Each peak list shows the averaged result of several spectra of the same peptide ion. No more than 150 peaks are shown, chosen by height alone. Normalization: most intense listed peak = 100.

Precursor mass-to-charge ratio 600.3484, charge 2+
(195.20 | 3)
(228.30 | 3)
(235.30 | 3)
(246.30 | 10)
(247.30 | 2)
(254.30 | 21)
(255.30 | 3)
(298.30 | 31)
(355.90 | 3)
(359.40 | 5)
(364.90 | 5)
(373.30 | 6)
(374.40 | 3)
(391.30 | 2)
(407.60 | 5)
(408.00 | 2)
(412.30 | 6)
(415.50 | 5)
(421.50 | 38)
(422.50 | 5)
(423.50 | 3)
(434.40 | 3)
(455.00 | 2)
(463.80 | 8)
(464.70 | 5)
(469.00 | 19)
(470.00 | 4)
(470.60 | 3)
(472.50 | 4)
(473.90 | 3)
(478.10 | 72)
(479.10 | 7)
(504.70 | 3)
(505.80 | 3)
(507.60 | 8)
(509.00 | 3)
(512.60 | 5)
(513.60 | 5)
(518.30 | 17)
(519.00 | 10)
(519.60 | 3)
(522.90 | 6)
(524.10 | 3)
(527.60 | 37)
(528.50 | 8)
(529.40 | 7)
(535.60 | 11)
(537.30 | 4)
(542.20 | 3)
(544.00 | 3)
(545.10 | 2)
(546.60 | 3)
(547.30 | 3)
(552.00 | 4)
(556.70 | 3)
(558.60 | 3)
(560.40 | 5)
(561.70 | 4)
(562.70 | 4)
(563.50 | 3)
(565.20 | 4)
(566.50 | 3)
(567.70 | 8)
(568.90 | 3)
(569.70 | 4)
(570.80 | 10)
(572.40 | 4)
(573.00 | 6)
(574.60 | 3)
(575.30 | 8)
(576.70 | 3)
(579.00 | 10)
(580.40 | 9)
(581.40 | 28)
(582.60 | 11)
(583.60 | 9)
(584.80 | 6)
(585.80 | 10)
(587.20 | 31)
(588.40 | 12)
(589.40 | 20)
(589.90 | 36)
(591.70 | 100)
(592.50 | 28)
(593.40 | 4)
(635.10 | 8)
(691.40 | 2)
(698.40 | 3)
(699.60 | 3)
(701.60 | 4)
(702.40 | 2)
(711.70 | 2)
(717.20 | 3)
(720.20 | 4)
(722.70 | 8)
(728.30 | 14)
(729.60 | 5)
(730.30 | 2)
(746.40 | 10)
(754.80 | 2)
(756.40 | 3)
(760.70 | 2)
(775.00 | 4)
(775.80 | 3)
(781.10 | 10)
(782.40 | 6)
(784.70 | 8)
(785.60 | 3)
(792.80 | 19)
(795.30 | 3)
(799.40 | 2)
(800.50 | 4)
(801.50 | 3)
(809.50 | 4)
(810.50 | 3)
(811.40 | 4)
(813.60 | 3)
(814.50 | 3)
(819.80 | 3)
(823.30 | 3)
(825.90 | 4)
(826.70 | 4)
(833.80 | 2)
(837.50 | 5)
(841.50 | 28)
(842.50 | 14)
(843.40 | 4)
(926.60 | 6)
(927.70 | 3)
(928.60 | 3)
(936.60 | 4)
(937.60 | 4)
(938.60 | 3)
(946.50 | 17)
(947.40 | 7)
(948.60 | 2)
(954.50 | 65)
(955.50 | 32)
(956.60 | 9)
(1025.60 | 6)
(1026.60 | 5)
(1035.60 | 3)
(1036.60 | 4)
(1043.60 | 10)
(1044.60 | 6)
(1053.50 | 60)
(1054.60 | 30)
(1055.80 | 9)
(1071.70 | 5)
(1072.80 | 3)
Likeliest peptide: RPHSSYLLVK
Confidence in the match: very high
Not ruled out: none found
PTMs: none | Elemental formula: C55H90N16O14 | Calculated mass: 1198.6822 Da | Explained intensity: 42% | Cleavages seen: 9 of 9 | Species: Rattus norvegicus | Order taken from the database: none
Peaks accounted for: 246.30 y2+, 809.50 y7+, 946.50 y8+, 1043.60 y9+, 254.30 b2+, 391.30 b3+, 478.10 b4+, 565.20 b5+, 728.30 b6+, 841.50 b7+, 421.50 b7++, 954.50 b8+, 1053.50 b9+, 527.60 b9++, 591.70 precursor-H2O++, 479.10 b4+ iso1, 842.50 b7+ iso1, 947.40 y8+ iso1, 955.50 b8+ iso1, 1044.60 y9+ iso1, 1054.60 b9+ iso1

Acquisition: The specimen is from Rattus norvegicus. Ions fragmented via CID. The fragment scans are low resolution (about ±0.5 m/z).